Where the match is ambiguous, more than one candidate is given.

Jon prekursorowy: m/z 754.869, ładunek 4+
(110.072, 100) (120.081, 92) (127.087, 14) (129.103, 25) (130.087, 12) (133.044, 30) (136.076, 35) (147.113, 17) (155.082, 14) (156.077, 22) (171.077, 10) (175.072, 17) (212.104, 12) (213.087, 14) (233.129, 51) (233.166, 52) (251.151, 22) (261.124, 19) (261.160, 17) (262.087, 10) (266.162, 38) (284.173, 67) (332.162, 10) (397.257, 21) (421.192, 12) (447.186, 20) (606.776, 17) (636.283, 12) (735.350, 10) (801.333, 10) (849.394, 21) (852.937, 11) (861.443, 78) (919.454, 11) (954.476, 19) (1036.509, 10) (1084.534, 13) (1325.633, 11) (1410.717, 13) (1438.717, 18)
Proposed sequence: FLC(cam)TGGVNPYADPNTC(cam)RGDSGGPLIIHK
Reliability: 90%
Modified residues: carbamidomethylation on C3 and carbamidomethylation on C16
Calculated monoisotopic mass: 3015.4331 Da
Intensity explained: 86%
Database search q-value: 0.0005
Order not fixed by the main ion series: F1-L2, T4-G6, P9-Y10, A11-D12, P13-I25
Fragment annotation:
* 110.072 = immonium H
* 120.081 = immonium F
* 127.087 = int GP-CO
* 129.103 = y1-H2O
* 130.087 = y1-NH3
* 133.044 = immonium C(cam)
* 136.076 = immonium Y
* 147.113 = y1
* 155.082 = int GP
* 212.104 = int NP
* 213.087 = int DP
* 233.129 = int PY-CO
* 233.166 = a2
* 251.151 = int IH
* 261.124 = int PY
* 261.160 = b2
* 262.087 = int C(cam)T
* 266.162 = y2-H2O
* 284.173 = y2
* 332.162 = int PYA
* 397.257 = y3
* 421.192 = b3
* 447.186 = int PYAD
* 636.283 = b6
* 735.350 = b7
* 849.394 = b8
* 852.937 = y16-NH3 2+
* 861.443 = y16 2+
* 954.476 = y18 2+
* 1084.534 = y20 2+

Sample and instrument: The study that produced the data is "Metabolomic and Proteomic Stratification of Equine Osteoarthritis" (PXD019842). The biological material was derived from Equus caballus. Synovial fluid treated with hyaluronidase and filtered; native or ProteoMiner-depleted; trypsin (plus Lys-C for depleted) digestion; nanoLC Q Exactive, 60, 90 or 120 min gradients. Sample details: material: synovial fluid; extract: native (no depletion). Peptides were generated by digestion with trypsin. The instrument in this experiment was Q Exactive.